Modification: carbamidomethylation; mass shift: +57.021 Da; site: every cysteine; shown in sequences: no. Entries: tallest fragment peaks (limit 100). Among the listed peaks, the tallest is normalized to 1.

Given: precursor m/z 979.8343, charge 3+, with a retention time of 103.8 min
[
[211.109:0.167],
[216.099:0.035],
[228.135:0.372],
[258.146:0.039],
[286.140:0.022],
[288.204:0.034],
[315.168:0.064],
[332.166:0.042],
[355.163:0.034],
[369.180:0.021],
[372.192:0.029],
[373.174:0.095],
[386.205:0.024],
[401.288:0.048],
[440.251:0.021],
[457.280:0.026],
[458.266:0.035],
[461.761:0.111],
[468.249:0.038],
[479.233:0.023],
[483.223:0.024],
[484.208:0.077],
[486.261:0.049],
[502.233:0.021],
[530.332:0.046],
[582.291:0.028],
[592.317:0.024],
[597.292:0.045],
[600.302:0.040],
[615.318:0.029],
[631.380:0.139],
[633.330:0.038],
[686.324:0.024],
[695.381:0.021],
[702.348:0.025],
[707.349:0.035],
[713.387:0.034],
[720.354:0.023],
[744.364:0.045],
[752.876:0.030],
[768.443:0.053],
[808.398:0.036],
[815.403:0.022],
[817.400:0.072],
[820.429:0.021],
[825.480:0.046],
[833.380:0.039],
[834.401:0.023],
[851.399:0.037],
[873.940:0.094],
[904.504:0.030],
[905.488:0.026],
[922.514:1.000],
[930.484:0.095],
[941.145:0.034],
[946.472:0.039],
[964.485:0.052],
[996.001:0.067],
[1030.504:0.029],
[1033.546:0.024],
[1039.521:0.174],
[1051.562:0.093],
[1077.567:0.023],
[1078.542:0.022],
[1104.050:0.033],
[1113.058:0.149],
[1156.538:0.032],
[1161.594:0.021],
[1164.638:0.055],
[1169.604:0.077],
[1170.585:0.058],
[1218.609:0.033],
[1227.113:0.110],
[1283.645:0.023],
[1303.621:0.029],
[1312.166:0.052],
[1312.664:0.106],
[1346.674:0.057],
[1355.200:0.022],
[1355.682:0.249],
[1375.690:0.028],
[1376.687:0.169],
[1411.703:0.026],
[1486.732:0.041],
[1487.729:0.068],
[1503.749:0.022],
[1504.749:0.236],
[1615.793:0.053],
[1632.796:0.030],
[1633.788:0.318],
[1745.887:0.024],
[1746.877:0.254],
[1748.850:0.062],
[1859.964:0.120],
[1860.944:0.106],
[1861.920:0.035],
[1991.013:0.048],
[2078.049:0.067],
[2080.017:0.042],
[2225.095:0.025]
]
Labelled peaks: {"y2": 288.204, "y3": 401.288, "y4": 530.332, "y5": 631.380, "y6": 768.443, "y8": 922.514, "y8 2+": 461.761, "y9": 1051.562, "y10": 1164.638, "y12": 1376.687, "y13": 1504.749, "y13 2+": 752.876, "y14": 1633.788, "y14 2+": 817.400, "y15": 1746.877, "y15 2+": 873.940, "y16": 1859.964, "y16 2+": 930.484, "y17": 1991.013, "y17 2+": 996.001, "y18": 2078.049, "y18 2+": 1039.521, "y19": 2225.095, "y19 2+": 1113.058, "y20 2+": 1169.604, "y21 2+": 1227.113, "y22 2+": 1283.645, "y23 2+": 1312.166, "y24 2+": 1355.682, "b2": 228.135, "b3": 315.168, "b4": 372.192, "b6": 600.302, "b7": 713.387, "b10": 1078.542, "y8-H2O": 904.504, "y8-NH3": 905.488, "y9-H2O": 1033.546, "y13-H2O": 1486.732, "y13-NH3": 1487.729, "y13-NH3 2+": 744.364, "y14-H2O": 1615.793, "y14-H2O 2+": 808.398, "y18-H2O 2+": 1030.504, "y19-H2O 2+": 1104.050, "y21-NH3 2+": 1218.609, "y24-H2O 2+": 1346.674, "b2-NH3": 211.109, "b4-NH3": 355.163, "b5-NH3": 468.249, "b6-H2O": 582.291, "b7-H2O": 695.381, "int(QS)": 216.099, "int(SGL)": 258.146, "int(GLD)": 286.140, "int(SML)": 332.166, "int(SGLD)": 373.174, "int(QSGL)": 386.205, "int(LFSM)": 479.233, "y23 2+ iso1": 1312.664}
Best hit: VQSGLDLFSMLLEQN[Ammonia-loss]DLEPGHTELLR (0.65); else VQSGLDLFSMLLEQ[Ammonia-loss]NDLEPGHTELLR (0.05)
Positional isomers that this scan does not fully resolve.
Neutral mass: 2936.481 Da

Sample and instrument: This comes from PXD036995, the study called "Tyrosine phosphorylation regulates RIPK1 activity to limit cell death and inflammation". The sample material stems from Homo sapiens. Conditions of this sample: strain: HEK293T; material: cells; genotype: overexpression of Flag-tagged human RIPK1; treatment: anti-Flag pull-down of Flag-RIPK1; extract: anti-Flag immunoprecipitate, in-gel tryptic digest. The proteins were cleaved with trypsin. These are HCD spectra acquired on Orbitrap Fusion.